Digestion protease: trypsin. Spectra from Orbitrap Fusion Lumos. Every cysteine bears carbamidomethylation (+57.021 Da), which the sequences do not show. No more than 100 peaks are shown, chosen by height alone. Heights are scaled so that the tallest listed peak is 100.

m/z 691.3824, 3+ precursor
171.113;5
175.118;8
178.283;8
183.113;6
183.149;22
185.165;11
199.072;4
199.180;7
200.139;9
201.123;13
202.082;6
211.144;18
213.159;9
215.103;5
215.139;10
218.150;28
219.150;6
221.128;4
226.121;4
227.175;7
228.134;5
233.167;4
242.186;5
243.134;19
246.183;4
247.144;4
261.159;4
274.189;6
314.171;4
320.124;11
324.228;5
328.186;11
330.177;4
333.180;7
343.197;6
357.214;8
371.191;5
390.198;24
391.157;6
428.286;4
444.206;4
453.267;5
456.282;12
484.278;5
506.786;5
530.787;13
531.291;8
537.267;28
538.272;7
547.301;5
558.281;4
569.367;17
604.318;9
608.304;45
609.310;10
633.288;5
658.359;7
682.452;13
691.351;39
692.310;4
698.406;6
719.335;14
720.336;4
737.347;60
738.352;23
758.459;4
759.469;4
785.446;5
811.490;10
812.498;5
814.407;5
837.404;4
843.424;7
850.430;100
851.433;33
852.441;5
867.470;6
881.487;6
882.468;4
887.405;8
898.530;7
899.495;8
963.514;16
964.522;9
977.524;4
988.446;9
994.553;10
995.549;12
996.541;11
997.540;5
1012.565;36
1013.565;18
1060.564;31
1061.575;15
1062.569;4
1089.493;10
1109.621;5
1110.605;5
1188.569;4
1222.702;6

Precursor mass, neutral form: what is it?
2071.125 Da = 3 × (m/z − 1.00728).

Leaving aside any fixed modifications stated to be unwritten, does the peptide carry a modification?
Reportable modification: yes; deamidation on N17.

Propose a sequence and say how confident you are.
IKDVILESNPLLEAFGN[Deamidated]AK 0.99

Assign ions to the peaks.
183.149 = internal PL-CO, 185.165 = internal VI-CO, 199.180 = internal IL-CO, 200.139 = y2-H2O+, 201.123 = y2-NH3+, 202.082 = internal SN, 211.144 = internal PL, 213.159 = internal VI, 215.103 = internal DV, 215.139 = internal LE-CO, 218.150 = y2+, 227.175 = internal IL, 242.186 = b2+, 243.134 = internal LE, 314.171 = internal LEA, 320.124 = internal FGN[Deamidated], 324.228 = internal PLL, 328.186 = internal DVI, 333.180 = y3+, 343.197 = internal KDV, 357.214 = b3+, 390.198 = y4+, 428.286 = a4+, 444.206 = internal LESN, 456.282 = b4+, 506.786 = b9++, 530.787 = y10++, 531.291 = y10++ 13C, 537.267 = y5+, 538.272 = y5+ 13C, 569.367 = b5+, 608.304 = y6+, 609.310 = y6+ 13C, 682.452 = b6+, 719.335 = y7-H2O+, 720.336 = y7-H2O+ 13C, 737.347 = y7+, 738.352 = y7+ 13C, 811.490 = b7+, 812.498 = b7+ 13C, 850.430 = y8+, 851.433 = y8+ 13C, 852.441 = y8+ 13C2, 898.530 = b8+, 963.514 = y9+, 964.522 = y9+ 13C, 994.553 = b9-H2O+, 995.549 = b9-NH3+, 1012.565 = b9+, 1013.565 = b9+ 13C, 1060.564 = y10+, 1061.575 = y10+ 13C, 1062.569 = y10+ 13C2, 1109.621 = b10+, 1222.702 = b11+

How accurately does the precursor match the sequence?
By calculation the m/z is 691.3807, which means an error of +2.5 ppm.